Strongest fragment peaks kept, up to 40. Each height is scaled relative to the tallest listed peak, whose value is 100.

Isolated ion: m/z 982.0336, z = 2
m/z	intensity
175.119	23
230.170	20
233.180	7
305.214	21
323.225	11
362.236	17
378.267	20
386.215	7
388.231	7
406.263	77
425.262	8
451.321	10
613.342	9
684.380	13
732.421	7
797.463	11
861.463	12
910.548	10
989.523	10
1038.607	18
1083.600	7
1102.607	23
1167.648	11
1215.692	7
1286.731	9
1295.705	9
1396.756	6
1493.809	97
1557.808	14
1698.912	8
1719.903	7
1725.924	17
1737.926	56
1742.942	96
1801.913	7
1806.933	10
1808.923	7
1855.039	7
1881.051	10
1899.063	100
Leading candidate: (tmtpro)-TPTQEQLLAAAM(ox)AAAR
How sure: secure
Mods: a TMTpro tag on the N-terminus and oxidation on M12 | Formula: C77[13C]7H144N22[15N]2O27S | Explained intensity: 50% | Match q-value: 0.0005 | Taxon: Homo sapiens
Assignments:
  175.119 y1
  388.231 y4
  1557.808 y15
  406.263 b1
  732.421 b4
  861.463 b5
  989.523 b6
  1102.607 b7
  1215.692 b8
  1286.731 b9
  613.342 y7-CH4SO
  684.380 y8-CH4SO
  797.463 y9-CH4SO
  910.548 y10-CH4SO
  1038.607 y11-CH4SO
  1167.648 y12-CH4SO
  1295.705 y13-CH4SO
  1396.756 y14-CH4SO
  1493.809 y15-CH4SO
  378.267 a1
  305.214 intact tag

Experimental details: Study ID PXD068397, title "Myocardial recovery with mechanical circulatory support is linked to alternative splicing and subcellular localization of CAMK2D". The biological material was derived from Homo sapiens. The study seeks molecular signatures of myocardial recovery (reverse remodeling) after left ventricular assist device support in heart failure. Paired pre- and post-LVAD myocardial samples from responders and non-responders, plus non-failing control hearts, were profiled by RNA-seq and TMT proteomics and phosphoproteomics, with follow-up in rodent cardiomyocytes and engineered heart tissues. The proteins were cleaved with trypsin. Data were collected on Q Exactive HF-X. Charge deconvolution was applied to those fragments whose charge was readable.